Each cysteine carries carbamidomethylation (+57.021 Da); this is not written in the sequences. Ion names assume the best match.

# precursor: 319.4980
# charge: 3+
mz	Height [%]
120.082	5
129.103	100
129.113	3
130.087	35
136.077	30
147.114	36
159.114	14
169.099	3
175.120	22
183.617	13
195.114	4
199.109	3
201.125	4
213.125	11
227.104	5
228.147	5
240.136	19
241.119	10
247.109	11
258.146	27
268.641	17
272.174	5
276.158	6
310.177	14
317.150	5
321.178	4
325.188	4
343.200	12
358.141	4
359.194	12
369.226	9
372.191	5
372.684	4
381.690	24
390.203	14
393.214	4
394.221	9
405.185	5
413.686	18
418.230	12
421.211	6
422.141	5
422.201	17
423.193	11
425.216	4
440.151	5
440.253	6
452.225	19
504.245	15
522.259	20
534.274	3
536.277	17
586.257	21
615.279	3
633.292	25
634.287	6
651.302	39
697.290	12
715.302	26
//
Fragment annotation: 129.103 is y1-H2O, 130.087 is y1-NH3, 136.077 is immonium Y, 147.114 is y1, 258.146 is y2-H2O, 276.158 is y2, 359.194 is y3-CH4SO, 390.203 is y6-CH4SO 2+, 405.185 is y3-H2O, 413.686 is y6-NH3 2+, 421.211 is KEY internal, 422.141 is EYM(ox)-H2O internal, 422.201 is y6 2+, 423.193 is y3, 440.151 is EYM(ox) internal, 522.259 is y4-CH4SO, 586.257 is y4, 651.302 is y5-CH4SO, 697.290 is y5-H2O, 715.302 is y5
Likeliest peptide: IKEYM(ox)EK
Chance of being right: 0.90
Other contenders: KEYEM(ox)LK (confidence 0.05)
The fragments do not clearly separate these candidates.
Modifications: oxidation on M5; Formula: C42H69N9O14S; Error: +3.9 ppm; Intensity explained: 55%; Bonds covered: 6 of 6; Precursor neutral mass: 955.472 Da; Order not fixed by the main ion series: none

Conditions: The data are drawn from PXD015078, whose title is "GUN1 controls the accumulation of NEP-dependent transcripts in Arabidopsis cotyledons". Derived from Arabidopsis thaliana. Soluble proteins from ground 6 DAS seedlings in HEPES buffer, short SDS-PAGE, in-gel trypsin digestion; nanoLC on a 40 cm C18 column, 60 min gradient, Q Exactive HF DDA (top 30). Sample conditions: strain: Col-0; genotype: wild type; material: seedlings (cotyledons); treatment: lincomycin; time: 6 days after sowing; extract: soluble protein fraction. Protease: trypsin.